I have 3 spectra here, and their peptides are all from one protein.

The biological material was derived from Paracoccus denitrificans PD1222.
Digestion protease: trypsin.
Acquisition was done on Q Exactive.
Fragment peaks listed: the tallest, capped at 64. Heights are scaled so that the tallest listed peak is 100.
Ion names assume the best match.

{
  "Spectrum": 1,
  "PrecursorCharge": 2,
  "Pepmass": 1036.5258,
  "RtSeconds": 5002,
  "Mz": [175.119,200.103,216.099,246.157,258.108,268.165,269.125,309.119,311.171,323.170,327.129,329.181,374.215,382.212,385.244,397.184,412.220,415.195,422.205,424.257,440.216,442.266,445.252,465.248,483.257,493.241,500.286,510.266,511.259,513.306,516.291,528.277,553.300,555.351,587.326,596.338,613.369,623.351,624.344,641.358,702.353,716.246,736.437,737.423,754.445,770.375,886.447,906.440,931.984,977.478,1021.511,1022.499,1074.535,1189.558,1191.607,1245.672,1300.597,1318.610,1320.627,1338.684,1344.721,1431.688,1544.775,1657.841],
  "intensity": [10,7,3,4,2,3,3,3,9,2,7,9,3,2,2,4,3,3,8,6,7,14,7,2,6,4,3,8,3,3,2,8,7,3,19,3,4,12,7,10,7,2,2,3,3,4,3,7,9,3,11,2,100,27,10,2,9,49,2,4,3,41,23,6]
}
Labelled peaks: 175.119: y1, 246.157: y2, 374.215: y3, 445.252: y4, 516.291: y5, 587.326: y6, 702.353: y7, 906.440: y9, 977.478: y10, 1074.535: y11, 1189.558: y12, 1318.610: y13, 1431.688: y14, 1544.775: y15, 1657.841: y16, 200.103: b2, 415.195: b5, 528.277: b6, 641.358: b7, 754.445: b8, 1300.597: y13-H2O, 397.184: b5-H2O, 510.266: b6-H2O, 623.351: b7-H2O, 624.344: b7-NH3, 736.437: b8-H2O, 737.423: b8-NH3, 500.286: a6, 613.369: a7, 216.099: GGT internal, 258.108: DAA internal, 329.181: GGTL internal, 385.244: GTLL internal
Potential peptides:
#1 AQGGTLLIEDPAGFDAAAQAR (0.99)

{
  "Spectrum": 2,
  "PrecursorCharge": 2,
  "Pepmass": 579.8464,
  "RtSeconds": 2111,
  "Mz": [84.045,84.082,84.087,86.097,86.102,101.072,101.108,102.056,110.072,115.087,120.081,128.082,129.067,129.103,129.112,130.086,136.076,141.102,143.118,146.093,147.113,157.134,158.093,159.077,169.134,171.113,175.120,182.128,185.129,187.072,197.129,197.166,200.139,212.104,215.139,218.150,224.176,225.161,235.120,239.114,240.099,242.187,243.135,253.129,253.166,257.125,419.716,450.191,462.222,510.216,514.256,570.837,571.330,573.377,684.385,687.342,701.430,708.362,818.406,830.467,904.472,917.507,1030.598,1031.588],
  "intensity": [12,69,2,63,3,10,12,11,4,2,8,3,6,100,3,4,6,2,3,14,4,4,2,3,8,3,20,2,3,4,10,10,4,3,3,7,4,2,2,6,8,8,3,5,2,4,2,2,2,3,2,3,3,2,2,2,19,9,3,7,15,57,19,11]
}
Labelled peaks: 175.120: y1, 573.377: y5, 701.430: y7, 830.467: y8, 917.507: y9, 1030.598: y10, 242.187: b2, 158.093: y1-NH3, 224.176: b2-H2O, 225.161: b2-NH3, 101.108: a1, 570.837: p-H2O²⁺, 571.330: p-NH3²⁺, 84.045: immonium E-H2O, 84.082: immonium K-NH3, 86.097: immonium L/I, 102.056: immonium E, 129.112: immonium R
Potential peptides:
#1 KLSEGATALIR (0.99)

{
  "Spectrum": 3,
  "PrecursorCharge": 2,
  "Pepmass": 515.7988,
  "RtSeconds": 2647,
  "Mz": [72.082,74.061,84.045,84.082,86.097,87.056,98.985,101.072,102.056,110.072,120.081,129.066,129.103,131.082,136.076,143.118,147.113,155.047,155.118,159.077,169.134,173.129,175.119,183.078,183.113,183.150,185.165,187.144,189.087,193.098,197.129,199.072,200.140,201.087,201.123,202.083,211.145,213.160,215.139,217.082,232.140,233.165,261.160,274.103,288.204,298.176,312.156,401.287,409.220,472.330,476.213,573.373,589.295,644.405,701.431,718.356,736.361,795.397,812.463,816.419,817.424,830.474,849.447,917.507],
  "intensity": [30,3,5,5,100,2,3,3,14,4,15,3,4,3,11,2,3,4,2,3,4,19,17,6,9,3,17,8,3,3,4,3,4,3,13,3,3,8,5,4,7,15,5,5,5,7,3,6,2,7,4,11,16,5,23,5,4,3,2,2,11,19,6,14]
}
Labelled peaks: 175.119: y1, 288.204: y2, 401.287: y3, 573.373: y5, 644.405: y6, 701.431: y7, 830.474: y8, 917.507: y9, 201.123: b2, 812.463: y8-H2O, 183.113: b2-H2O, 312.156: b3-H2O, 173.129: a2, 101.072: GA-CO internal, 129.066: GA internal, 189.087: SE-CO internal, 199.072: SE-H2O internal, 217.082: SE internal, 274.103: SEG internal, 74.061: immonium T, 84.045: immonium E-H2O, 86.097: immonium L/I, 102.056: immonium E
Potential peptides:
#1 LSEGATALIR (0.99)

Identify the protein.
DNA-binding transcriptional regulator NtrC (Pden_4129, A1B9J9).

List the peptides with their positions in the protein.
AQGGTLLIEDPAGFDAAAQAR (218-238), KLSEGATALIR (320-330), LSEGATALIR (321-330).

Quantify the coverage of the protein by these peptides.
The peptides include 32 of the 485 residues of the protein (7%).